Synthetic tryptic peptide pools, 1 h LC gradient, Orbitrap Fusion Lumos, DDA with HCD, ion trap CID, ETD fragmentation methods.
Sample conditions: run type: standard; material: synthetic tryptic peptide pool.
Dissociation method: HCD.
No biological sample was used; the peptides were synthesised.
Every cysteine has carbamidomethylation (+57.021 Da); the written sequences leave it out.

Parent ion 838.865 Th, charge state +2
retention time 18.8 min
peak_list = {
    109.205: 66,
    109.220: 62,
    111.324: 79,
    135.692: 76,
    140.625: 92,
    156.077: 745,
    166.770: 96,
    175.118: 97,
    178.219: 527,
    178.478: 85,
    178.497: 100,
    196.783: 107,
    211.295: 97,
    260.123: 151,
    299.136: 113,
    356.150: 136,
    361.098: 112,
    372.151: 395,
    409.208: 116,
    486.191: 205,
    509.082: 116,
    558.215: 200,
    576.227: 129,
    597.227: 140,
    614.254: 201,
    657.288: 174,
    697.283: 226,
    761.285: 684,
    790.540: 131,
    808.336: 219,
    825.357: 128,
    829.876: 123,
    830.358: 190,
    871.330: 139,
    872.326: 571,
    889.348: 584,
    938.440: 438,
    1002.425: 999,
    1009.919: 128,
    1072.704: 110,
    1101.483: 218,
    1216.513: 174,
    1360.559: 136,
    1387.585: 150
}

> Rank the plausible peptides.
TGTGGSDVLQM(ox)QNSEH
Match confidence: 99%

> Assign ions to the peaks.
1002.425 → y8+
156.077 → y1+
761.285 → y6+
889.348 → y7+
872.326 → y7-NH3+
938.440 → y8-CH4SO+
372.151 → y3+
697.283 → y6-CH4SO+
1101.483 → y9+
486.191 → y4+
614.254 → y5+
558.215 → b7-H2O+
830.358 → p-NH3++
1216.513 → y10+
657.288 → b8-H2O+
260.123 → b3+
597.227 → y5-NH3+
871.330 → y7-H2O+
1360.559 → y12+
356.150 → b5-H2O+
576.227 → b7+
825.357 → y7-CH4SO+
829.876 → p-H2O++
299.136 → b4-H2O+

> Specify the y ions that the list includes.
y1, y3, y4, y5, y6, y7, y8, y9, y10 and y12.